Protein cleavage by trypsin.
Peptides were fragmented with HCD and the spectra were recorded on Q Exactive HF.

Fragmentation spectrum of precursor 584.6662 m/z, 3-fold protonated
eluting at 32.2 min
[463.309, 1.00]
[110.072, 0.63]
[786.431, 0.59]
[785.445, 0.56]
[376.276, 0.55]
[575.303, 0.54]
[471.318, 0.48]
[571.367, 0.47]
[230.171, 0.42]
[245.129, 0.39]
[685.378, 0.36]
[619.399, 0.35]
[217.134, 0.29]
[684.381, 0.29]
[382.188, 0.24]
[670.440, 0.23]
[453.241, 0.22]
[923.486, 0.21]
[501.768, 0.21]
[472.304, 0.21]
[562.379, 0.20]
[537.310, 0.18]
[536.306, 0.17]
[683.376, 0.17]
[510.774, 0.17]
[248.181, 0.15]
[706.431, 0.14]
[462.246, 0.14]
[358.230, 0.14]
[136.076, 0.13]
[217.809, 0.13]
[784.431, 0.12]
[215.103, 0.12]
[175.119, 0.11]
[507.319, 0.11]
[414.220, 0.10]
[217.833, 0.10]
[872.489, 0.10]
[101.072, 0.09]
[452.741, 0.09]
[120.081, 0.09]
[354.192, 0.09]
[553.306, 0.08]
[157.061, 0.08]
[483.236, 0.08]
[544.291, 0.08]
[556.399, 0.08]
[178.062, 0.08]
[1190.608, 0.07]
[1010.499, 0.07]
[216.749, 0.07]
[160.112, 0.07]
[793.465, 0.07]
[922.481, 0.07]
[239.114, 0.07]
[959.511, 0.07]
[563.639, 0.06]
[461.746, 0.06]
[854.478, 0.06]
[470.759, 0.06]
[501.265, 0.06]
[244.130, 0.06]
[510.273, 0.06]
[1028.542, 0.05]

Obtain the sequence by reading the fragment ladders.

Neutral precursor mass: 1750.977 Da, from m/z 584.6662 at charge 3+.

y ladder from the C-terminus, baseline water + proton = 19.018:
y1 376.276: +357.258 = K(+229.16)
y2 463.309: +87.033 = S
y3 562.379: +99.070 = V
y4 619.399: +57.020 = G
y5 706.431: +87.032 = S
y6 793.465: +87.034 = S
From the final y ion to the full peptide (MH+): 958.52 = residues left unassigned

The b series is read from the N-terminus and starts from a proton (1.007):
b2 472.304: +471.297 = possibly E + L/I, after taking off the terminal +229.16 (order not shown)
b3 571.367: +99.063 = V
b4 670.440: +99.073 = V
b6 872.489: +202.049 = possibly D + S (order not shown)
b7 959.511: +87.022 = S
b 1190.608: +231.097 = residues left unassigned
Step from the final b ion to the whole peptide (MH+ - H2O): 543.37 = residues left unassigned

Reading, N- to C-terminus: [471.297]VV[202.049]SSSGVSK[TMT6plex] (unresolved stretches are given as masses).

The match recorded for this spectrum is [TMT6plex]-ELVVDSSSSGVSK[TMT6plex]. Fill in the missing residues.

471.297 = [TMT6plex]-EL (calculated 471.290)
202.049 = DS (calculated 202.059)
Total: 1750.972 Da calculated, 1750.977 Da from the precursor.

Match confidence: firm, 99%
Assigned peaks: whole tag = 230.17 | int. SGV = 244.13 | y1+ = 376.28 | y2+ = 463.31 | b2+ = 472.30 | y3+ = 562.38 | b3+ = 571.37 | y4+ = 619.40 | b4+ = 670.44 | y5+ = 706.43 | b5+ = 785.45 | y6+ = 793.47 | b6-H2O+ = 854.48 | b6+ = 872.49 | b7+ = 959.51 | b8-H2O+ = 1028.54 | b10+ = 1190.61